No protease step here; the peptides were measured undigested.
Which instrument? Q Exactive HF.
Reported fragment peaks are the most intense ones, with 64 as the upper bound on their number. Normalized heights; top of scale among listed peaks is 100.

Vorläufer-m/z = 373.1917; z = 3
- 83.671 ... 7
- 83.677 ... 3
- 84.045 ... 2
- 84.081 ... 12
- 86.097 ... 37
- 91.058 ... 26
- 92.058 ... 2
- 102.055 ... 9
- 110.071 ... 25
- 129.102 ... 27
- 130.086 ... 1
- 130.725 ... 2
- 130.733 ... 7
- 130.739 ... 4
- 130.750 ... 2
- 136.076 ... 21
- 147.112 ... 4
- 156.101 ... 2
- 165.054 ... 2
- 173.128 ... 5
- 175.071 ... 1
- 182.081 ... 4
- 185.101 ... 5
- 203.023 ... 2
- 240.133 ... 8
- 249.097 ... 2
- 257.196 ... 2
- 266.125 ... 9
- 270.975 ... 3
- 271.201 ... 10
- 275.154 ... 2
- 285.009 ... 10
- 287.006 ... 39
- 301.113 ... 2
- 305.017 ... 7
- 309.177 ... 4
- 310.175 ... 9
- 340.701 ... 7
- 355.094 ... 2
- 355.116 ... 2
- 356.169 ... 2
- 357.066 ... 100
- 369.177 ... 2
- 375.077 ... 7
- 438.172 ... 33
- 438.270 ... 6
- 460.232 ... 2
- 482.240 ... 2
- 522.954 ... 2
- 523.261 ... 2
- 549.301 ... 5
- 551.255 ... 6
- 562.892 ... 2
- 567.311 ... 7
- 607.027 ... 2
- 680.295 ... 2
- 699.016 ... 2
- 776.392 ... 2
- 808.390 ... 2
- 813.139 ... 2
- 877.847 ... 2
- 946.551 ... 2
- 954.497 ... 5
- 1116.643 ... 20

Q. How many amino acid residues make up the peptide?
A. A total of 9 residues.

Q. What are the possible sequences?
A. HQGDIEKKY, probability 0.99

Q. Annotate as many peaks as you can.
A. 84.05 (Imm-E-H2O) | 84.08 (Imm-K-NH3) | 86.10 (Imm-L/I) | 102.06 (Imm-E) | 110.07 (Imm-H) | 136.08 (Imm-Y) | 182.08 (y1) | 249.10 (b2-NH3) | 266.13 (b2) | 275.15 (y4-H2O++) | 301.11 (int. QGD) | 310.18 (y2) | 340.70 (y5++) | 438.17 (b4) | 438.27 (y3) | 460.23 (b8-NH3++) | 482.24 (y8-NH3++) | 523.26 (a5) | 549.30 (y4-H2O) | 551.26 (b5) | 567.31 (y4) | 680.30 (b6) | 808.39 (b7)